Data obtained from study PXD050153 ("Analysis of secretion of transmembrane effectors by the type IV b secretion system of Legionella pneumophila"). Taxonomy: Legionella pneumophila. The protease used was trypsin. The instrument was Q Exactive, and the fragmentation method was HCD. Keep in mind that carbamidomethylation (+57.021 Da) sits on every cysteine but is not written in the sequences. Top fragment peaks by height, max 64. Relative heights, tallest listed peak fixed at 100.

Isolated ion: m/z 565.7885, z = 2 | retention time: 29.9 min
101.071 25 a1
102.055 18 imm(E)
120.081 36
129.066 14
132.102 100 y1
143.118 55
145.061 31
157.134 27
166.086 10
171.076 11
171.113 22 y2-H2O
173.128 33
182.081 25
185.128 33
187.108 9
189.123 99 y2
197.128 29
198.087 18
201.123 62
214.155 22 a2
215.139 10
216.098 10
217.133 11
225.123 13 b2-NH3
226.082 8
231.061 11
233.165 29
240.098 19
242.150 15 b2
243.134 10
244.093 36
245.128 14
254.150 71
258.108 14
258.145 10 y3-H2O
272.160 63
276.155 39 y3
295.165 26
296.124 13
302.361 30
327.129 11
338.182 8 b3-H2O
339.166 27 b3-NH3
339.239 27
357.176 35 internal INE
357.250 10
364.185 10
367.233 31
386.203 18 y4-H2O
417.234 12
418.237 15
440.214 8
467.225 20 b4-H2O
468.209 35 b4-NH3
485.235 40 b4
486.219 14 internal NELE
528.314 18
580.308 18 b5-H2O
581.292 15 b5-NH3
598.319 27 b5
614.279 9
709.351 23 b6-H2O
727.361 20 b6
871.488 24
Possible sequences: {"QINELEQSGL": "firm"}
Molecular formula: C47H79N13O19
Mass error: +0.8 ppm
Backbone bonds with an ion: 7 of 9
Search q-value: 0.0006
Residues whose order the peaks leave open: Q1-I2, N3-E4